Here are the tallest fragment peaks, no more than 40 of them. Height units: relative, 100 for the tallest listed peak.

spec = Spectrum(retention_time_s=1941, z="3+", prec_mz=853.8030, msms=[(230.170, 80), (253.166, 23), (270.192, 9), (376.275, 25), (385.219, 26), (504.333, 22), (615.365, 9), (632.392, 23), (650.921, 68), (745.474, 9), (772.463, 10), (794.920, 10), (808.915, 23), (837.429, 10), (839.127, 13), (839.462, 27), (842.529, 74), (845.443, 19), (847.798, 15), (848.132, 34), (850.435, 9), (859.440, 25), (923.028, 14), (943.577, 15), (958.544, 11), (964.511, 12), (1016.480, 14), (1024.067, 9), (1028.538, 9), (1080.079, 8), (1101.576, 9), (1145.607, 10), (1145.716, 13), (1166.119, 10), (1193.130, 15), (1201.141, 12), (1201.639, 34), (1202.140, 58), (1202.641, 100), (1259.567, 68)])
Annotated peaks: 376.28 is y1; 504.33 is y2; 632.39 is y3; 745.47 is y4; 842.53 is y5; 943.58 is y6; 650.92 is y7²⁺; 772.46 is y9²⁺; 923.03 is y12²⁺; 958.54 is y13²⁺; 1024.07 is y14²⁺; 1145.61 is y16²⁺; 270.19 is b2; 385.22 is b3; 1016.48 is b9; 1259.57 is b11; 808.92 is b12²⁺; 859.44 is b13²⁺; 964.51 is b15²⁺; 1028.54 is b16²⁺; 615.37 is y3-NH3; 253.17 is b2-NH3; 850.44 is b13-H2O²⁺; 847.80 is p-H2O³⁺; 848.13 is p-NH3³⁺; 230.17 is cleaved tag
Matches:
1) IRDQMAATEQDK(+229.16)TPLQQK(+229.16), 99%
PTMs: a TMT 6/10/11-plex tag on K12 and a TMT 6/10/11-plex tag on K18
Formula: C103[13C]8H189N29[15N]2O35S
Calculated mass: 2558.3892 Da
Mass error: -0.8 ppm
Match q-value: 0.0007
Precursor neutral mass: 2558.387 Da
Residues whose order the peaks leave open: I1-R2, A7-E9, Q10-D11

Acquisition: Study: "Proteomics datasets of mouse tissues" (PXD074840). The sample originates from Mus musculus. Recorded for this sample: strain: C57BL/6N; sex: male and female mixed in TMT set. Enzymatic digestion was performed using trypsin. Spectra were acquired by HCD fragmentation; the instrument was Orbitrap Exploris 240.